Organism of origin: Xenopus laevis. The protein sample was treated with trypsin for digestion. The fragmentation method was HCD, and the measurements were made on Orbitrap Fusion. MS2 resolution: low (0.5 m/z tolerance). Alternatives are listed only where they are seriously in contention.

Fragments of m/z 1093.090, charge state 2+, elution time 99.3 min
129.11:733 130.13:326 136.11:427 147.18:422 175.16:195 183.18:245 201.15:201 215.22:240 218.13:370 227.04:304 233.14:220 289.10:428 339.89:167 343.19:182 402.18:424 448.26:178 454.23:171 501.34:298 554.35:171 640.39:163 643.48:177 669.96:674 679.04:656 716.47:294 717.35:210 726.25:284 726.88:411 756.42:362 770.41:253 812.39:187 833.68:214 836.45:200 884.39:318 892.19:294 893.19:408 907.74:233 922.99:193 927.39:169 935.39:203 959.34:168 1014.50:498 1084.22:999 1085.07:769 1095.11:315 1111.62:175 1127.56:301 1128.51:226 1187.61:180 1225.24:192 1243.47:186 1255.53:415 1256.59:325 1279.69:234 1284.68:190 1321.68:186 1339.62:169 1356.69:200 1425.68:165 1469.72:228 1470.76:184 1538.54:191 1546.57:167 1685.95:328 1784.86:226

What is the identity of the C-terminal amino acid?
Lysine [K].

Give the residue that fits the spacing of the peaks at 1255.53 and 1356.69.
The peaks are 101.16 apart, matching threonine (T) with residue mass 101.05.

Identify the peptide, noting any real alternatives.
1. ELERVEEEIQTLSQVLAAK	high

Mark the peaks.
129.11 y1-H2O | 147.18 y1 | 201.15 y2-NH3 | 215.22 a2 | 218.13 y2 | 289.10 y3 | 402.18 y4 | 501.34 y5 | 679.04 b11 2+ | 716.47 y7 | 756.42 b6 | 907.74 y16 2+ | 1014.50 b8 | 1084.22 parent-H2O 2+ | 1127.56 b9 | 1128.51 b9 iso1 | 1255.53 b10 | 1256.59 b10 iso1 | 1339.62 b11-NH3 | 1356.69 b11 | 1469.72 b12 | 1470.76 b12 iso1

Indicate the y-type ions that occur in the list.
y1, y2, y3, y4, y5, y7 and y16.

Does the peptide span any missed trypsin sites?
The chain stayed uncut after R4, which makes 1.

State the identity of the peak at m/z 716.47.
Peak at m/z 716.47, assigned y7: the last 7 residues (SQVLAAK), charge 1+.

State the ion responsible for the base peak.
That peak, m/z 1084.22, is parent-H2O 2+: the whole peptide after loss of water.